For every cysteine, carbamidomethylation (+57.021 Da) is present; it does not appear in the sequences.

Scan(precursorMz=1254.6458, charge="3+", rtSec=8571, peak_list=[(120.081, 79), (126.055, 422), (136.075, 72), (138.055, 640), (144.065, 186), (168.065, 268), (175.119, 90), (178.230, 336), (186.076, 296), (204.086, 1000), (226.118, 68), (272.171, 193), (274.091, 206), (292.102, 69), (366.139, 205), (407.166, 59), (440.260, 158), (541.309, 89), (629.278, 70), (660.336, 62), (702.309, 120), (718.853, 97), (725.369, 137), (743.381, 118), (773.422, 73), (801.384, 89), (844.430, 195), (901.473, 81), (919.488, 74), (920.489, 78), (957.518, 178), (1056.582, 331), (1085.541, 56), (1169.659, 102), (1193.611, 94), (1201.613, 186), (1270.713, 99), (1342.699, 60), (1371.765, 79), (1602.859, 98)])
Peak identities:
1056.58 → y9
844.43 → y7
272.17 → y2
1201.61 → y21++
957.52 → y8
440.26 → y4
725.37 → y6-H2O
702.31 → int PPYNTE
743.38 → y6
1169.66 → y10
1270.71 → y11
175.12 → y1
541.31 → y5
901.47 → b9-H2O
120.08 → immonium F
1371.77 → y12
920.49 → b9 M+1
919.49 → b9
773.42 → b8-H2O
136.08 → immonium Y
660.34 → b7-H2O
1342.70 → b14-H2O
Peptide: ATGVFTTLQPGSSIPPYNTEVTETTIVITW[+15.9949]TPAPR
Conf.: weak, 40%

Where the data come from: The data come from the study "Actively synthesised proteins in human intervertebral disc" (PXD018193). Taxonomy: Homo sapiens. Conditions of this sample: material: annulus fibrosus; treatment: ex vivo explant culture with heavy arginine and lysine in hypoxia (1% oxygen); time: 7 days; medium: arginine- and lysine-free alpha-MEM with 10% dialysed FBS, Arg6 and Lys4. Digestion enzyme: trypsin. Acquired on Orbitrap Fusion Lumos with HCD.